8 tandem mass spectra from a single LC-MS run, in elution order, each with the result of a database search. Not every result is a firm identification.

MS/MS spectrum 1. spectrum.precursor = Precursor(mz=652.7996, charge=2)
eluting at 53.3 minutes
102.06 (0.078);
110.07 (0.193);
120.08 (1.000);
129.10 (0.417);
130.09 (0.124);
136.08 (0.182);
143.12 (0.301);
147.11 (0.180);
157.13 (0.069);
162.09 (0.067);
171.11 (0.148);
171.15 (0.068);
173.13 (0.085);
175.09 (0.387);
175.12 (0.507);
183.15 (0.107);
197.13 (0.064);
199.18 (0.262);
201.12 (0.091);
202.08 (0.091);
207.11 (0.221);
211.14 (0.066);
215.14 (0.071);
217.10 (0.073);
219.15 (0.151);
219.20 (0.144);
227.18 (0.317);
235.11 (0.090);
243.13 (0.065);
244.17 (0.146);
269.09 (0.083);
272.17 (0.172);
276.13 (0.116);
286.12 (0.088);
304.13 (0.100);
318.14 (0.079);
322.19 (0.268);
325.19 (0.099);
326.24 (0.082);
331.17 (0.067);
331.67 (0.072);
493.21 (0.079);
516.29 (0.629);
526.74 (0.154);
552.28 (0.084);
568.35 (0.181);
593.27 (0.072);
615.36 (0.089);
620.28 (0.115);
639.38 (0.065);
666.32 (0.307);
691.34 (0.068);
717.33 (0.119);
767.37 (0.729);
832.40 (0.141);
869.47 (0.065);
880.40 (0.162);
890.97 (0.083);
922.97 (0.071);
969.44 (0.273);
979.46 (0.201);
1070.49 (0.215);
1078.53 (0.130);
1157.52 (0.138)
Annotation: F immonium at 120.08 | y6 at 767.37 | y1 at 175.12 | y5 at 666.32 | y7 at 969.44 | y2 at 322.19 | a2 at 207.11 | y8 at 1070.49 | y8-H2O^2 at 526.74 | y9 at 1157.52 | b2 at 235.11 | y4 at 552.28 | b3-H2O at 318.14 | E immonium at 102.06 | b2-H2O at 217.10
Best match: FSTW(+15.99)TNTEFR (90%)
Mods: oxidation on W4
Bond coverage: 8 of 9
Precursor neutral mass: 1303.585 Da

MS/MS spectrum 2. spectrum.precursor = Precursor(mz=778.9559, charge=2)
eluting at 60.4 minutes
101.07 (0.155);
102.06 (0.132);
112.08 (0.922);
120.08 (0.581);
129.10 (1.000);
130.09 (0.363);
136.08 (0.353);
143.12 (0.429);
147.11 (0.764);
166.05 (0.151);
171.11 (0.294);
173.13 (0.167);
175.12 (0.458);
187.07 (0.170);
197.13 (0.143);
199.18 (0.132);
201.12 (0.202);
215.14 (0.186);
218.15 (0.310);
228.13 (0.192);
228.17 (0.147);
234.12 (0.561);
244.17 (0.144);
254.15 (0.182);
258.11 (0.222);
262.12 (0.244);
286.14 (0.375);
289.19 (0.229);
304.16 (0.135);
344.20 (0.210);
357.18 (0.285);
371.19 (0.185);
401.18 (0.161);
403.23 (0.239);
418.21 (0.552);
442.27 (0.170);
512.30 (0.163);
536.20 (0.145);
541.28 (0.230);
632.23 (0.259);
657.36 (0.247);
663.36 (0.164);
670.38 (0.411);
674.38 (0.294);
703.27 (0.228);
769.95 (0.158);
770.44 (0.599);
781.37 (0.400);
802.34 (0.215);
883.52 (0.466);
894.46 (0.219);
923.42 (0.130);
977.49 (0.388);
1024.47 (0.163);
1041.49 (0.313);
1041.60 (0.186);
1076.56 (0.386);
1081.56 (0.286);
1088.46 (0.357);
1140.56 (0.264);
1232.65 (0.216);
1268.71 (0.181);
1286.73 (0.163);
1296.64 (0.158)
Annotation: y1-H2O at 129.10 | y1 at 147.11 | b7 at 770.44 | b8 at 883.52 | b13^2 at 670.38 | y1-NH3 at 130.09 | y2 at 218.15 | y7 at 674.38 | b6 at 657.36 | y4 at 403.23 | y3 at 289.19 | y2-NH3 at 201.12 | b10 at 1041.60 | b2-NH3 at 254.15 | b12 at 1268.71 | b8^2 at 442.27 | b10-H2O^2 at 512.30 | y13 at 1286.73 | prec-H2O^2 at 769.95 | Q immonium at 101.07 | E immonium at 102.06
Best match: K(+14.02)QSLGELIGTLNAAK (90%)
Mods: methylation on K1
Bond coverage: 9 of 14
Precursor neutral mass: 1555.897 Da

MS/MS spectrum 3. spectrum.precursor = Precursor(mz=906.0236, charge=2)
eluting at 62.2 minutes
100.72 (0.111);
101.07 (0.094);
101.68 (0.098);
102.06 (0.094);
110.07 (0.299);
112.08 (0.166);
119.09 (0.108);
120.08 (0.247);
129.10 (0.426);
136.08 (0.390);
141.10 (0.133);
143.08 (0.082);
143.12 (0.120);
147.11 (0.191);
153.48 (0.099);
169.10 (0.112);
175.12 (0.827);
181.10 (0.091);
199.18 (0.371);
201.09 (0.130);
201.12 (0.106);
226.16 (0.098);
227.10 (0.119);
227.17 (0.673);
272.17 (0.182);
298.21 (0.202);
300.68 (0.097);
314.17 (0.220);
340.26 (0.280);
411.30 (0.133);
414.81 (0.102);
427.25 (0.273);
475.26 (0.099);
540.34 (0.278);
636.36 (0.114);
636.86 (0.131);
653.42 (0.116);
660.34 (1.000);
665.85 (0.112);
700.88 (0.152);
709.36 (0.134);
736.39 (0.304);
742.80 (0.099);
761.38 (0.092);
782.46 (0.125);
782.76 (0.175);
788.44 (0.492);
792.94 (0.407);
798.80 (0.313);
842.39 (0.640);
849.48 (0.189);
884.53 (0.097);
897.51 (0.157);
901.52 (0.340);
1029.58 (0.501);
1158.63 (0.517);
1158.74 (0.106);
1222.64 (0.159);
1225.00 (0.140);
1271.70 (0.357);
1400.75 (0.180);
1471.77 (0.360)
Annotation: y6 at 660.34 | y1 at 175.12 | b2 at 227.17 | y10 at 1158.63 | y9 at 1029.58 | y7 at 788.44 | y14^2 at 792.94 | a2 at 199.18 | y13 at 1471.77 | y11 at 1271.70 | y8 at 901.52 | y13^2 at 736.39 | b3 at 340.26 | b5 at 540.34 | internal LLAE at 427.25 | internal LAE at 314.17 | internal LLA at 298.21 | y15^2 at 849.48 | y12 at 1400.75 | prec-NH3^2 at 897.51 | y12^2 at 700.88 | b4 at 411.30 | y11^2 13C at 636.86 | internal AE at 201.09 | b7 at 782.46 | b6 at 653.42 | y11^2 at 636.36 | y4 at 475.26 | Q immonium at 101.07 | E immonium at 102.06
Best match: ILLAELEQLKGQGK(+27.99)SR (85%) / something unlisted (15%)
Mods: formylation on K14
Bond coverage: 12 of 15
Precursor neutral mass: 1810.033 Da

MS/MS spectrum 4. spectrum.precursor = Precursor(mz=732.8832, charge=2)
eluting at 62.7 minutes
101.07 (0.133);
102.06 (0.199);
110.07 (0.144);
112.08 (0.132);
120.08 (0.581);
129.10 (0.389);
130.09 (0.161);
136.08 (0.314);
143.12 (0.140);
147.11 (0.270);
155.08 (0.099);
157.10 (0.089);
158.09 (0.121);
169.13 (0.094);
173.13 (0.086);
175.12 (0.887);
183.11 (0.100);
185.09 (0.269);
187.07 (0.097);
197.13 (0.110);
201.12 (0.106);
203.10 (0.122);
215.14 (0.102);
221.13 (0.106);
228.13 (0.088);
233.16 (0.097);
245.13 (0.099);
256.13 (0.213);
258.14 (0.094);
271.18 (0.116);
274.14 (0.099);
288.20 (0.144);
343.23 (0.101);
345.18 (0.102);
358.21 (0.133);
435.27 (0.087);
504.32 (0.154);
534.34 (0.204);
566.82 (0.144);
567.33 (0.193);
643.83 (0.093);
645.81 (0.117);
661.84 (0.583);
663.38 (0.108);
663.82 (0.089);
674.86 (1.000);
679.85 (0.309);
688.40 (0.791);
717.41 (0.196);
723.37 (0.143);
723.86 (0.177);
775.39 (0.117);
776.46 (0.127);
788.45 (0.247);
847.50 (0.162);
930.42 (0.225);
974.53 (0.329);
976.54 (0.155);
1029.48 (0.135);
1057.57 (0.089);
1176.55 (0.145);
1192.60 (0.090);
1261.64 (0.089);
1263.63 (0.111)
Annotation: y11^2 at 674.86 | y1 at 175.12 | F immonium at 120.08 | b8 at 930.42 | y4 at 534.34 | E immonium at 102.06 | y9^2 13C at 567.33 | prec-NH3^2 at 723.86 | y7 at 847.50 | y8 at 976.54 | b10 at 1176.55 | y2 at 288.20 | y9^2 at 566.82 | prec-H2O^2 at 723.37 | b9 at 1029.48 | y6 at 776.46 | y1-NH3 at 158.09 | y2-NH3 at 271.18 | y5 at 663.38 | y3 at 435.27
Best match: DSEREAIEVFIR picked at isotope +1 (99%)
Mods: none
Bond coverage: 10 of 11
Precursor neutral mass: 1463.752 Da (M+1 peak)

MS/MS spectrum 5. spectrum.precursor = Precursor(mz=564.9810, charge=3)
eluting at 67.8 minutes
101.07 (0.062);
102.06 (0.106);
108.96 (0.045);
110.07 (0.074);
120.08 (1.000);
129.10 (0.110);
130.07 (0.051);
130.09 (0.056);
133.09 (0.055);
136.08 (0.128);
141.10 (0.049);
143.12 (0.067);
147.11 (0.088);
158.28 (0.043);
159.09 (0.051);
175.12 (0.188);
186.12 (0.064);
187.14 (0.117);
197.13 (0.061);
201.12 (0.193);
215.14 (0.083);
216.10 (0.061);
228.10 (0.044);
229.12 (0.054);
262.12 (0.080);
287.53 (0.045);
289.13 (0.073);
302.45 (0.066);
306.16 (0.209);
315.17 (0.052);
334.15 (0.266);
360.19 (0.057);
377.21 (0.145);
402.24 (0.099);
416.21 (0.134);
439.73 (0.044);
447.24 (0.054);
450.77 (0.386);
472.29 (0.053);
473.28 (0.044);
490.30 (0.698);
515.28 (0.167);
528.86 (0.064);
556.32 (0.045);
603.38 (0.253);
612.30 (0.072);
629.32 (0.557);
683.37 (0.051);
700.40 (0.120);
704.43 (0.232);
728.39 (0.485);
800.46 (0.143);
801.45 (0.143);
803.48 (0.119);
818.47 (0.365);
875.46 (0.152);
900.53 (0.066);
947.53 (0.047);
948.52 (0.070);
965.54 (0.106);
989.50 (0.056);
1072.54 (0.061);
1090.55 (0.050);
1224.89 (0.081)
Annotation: no assignments
Best match: unassigned
Precursor neutral mass: 1691.921 Da

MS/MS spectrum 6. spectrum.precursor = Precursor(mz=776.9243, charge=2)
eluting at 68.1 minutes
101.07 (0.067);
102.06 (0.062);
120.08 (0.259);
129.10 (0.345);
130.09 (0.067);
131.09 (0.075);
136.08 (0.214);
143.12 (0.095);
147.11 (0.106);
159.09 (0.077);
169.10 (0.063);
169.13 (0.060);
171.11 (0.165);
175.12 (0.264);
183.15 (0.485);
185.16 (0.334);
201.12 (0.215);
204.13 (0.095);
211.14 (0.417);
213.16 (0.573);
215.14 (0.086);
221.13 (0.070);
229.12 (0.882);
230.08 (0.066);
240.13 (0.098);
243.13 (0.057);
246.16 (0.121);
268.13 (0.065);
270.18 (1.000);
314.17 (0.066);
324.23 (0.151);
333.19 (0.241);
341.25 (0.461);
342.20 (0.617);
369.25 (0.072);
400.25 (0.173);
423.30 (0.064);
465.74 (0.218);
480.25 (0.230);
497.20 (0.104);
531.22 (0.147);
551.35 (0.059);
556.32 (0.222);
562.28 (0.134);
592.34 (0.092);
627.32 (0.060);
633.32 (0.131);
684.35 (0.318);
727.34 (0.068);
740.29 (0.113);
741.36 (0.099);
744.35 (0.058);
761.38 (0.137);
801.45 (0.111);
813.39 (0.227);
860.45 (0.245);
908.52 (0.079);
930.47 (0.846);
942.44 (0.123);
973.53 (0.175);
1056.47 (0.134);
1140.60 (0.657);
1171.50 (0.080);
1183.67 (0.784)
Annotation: b2 at 229.12 | y8 at 930.47 | y10 at 1140.60 | b3 at 342.20 | y1-H2O at 129.10 | y8^2 at 465.74 | a2 at 201.12 | y4 at 400.25 | internal PSW(+31.99)Q at 531.22 | y1 at 147.11 | internal PLPSW(+31.99)Q at 741.36 | y2 at 204.13 | W immonium at 159.09 | internal PSW(+31.99)QPV at 727.34 | y1-NH3 at 130.09 | Q immonium at 101.07 | internal ELA at 314.17 | E immonium at 102.06
Best match: VELAPLPSW(+31.99)QPVGK (85%) / something unlisted (15%)
Mods: dioxidation on W9
Bond coverage: 7 of 13
Precursor neutral mass: 1551.834 Da

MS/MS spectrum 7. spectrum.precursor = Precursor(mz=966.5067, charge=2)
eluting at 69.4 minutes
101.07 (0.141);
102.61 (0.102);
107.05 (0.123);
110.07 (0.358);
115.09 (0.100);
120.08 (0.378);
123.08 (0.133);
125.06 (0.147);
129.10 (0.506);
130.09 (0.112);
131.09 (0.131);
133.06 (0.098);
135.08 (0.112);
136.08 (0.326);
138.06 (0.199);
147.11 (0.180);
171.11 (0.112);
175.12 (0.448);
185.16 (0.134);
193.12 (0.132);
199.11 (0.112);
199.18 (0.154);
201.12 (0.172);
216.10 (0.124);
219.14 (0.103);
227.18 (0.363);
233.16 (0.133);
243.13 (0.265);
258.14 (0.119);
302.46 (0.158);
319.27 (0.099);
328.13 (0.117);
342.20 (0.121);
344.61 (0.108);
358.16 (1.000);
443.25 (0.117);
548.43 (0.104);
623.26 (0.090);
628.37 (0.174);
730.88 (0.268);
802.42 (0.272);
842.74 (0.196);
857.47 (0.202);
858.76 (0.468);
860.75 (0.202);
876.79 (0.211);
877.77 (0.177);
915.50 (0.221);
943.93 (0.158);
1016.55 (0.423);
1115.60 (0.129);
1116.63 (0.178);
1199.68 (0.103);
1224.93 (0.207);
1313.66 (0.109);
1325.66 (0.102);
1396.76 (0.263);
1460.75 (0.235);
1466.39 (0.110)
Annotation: b3 at 358.16 | y1-H2O at 129.10 | y9 at 1016.55 | F immonium at 120.08 | H immonium at 110.07 | y7 at 802.42 | y13^2 at 730.88 | b2 at 243.13 | y13-CH4SO at 1396.76 | y13 at 1460.75 | y8 at 915.50 | y1 at 147.11 | y1-NH3 at 130.09
Best match: IEDLPTM(+15.99)VTLGNSFLHK picked at isotope +1 (80%) / IEDLP(+15.99)TMVTLGNSFLHK picked at isotope +1 (20%)
Precursor neutral mass: 1930.999 Da (M+1 peak)

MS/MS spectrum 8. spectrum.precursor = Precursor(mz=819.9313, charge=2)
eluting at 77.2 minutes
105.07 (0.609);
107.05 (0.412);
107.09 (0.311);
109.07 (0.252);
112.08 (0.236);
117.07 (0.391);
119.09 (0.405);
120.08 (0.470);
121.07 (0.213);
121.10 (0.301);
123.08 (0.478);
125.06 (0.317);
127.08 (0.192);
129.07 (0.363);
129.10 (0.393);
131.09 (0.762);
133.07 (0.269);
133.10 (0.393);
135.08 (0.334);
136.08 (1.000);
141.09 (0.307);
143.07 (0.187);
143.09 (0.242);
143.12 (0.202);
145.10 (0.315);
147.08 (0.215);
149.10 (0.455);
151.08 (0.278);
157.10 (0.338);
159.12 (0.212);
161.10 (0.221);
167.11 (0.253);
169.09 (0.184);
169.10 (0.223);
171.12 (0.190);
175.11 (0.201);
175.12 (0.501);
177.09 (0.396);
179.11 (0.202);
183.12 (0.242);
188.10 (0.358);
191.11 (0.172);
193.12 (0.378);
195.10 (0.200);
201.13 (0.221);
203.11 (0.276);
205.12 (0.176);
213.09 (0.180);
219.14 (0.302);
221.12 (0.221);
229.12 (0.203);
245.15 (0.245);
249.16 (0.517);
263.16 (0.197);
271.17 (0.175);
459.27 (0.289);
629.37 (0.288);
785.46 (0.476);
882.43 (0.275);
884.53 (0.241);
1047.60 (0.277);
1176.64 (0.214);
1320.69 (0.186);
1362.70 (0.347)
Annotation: Y immonium at 136.08 | a2 at 249.16 | y1 at 175.12 | y7 at 785.46 | y12 at 1362.70 | y4 at 459.27 | y6 at 629.37 | y9 at 1047.60 | y8 at 884.53 | y10 at 1176.64
Best match: YLGEEYVK(+27.99)AVGNLR (90%)
Mods: formylation on K8
Bond coverage: 8 of 13
Precursor neutral mass: 1637.848 Da

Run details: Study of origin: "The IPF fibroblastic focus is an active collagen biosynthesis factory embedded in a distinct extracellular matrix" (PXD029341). organism=Homo sapiens. Sample details: material: lung tissue, laser capture microdissected; clinical group: non-fibrotic control. Cleaved with trypsin. Fragmentation: HCD; instrument: Q Exactive HF.